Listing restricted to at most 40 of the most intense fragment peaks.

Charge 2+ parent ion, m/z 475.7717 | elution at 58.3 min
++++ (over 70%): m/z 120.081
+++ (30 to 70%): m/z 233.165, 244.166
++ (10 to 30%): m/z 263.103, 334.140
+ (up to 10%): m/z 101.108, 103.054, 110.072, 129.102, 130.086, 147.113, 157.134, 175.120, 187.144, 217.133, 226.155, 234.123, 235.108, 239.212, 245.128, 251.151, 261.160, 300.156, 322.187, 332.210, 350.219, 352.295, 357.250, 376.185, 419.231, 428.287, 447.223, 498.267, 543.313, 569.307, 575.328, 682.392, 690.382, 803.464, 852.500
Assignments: {"y1": 147.113, "y2": 244.166, "y3": 357.250, "y4": 428.287, "y5": 543.313, "y6": 690.382, "y7": 803.464, "b2": 261.160, "y1-H2O": 129.102, "y1-NH3": 130.086, "y2-H2O": 226.155, "a2": 233.165, "internal-FD-CO": 235.108, "internal-FD": 263.103, "internal-DAL": 300.156, "internal-FDA": 334.140, "internal-LFD": 376.185, "internal-LFDA": 447.223, "imm(K)": 101.108, "imm(F)": 120.081}
Candidate peptides: {"FLFDALPK": 0.99}
PTMs: none
Theoretical neutral mass: 949.5273 Da
Precursor mass error: +1.6 ppm
Share of listed intensity explained: 88%
Protein: GM03859p (Kots, Q8T3N7)
Taxon: Drosophila melanogaster
Residues whose order the peaks leave open: none

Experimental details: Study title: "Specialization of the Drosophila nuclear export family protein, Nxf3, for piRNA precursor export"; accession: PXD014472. This one is from Drosophila melanogaster. Experimental condition: strain: w1118; material: ovary; genotype: wild type (control); time: 3-5 days old; treatment: Nxf3 immunoprecipitation; extract: anti-Nxf3 immunoprecipitate, on-bead trypsin digest. The protease here was trypsin. These are HCD spectra acquired on Q Exactive HF.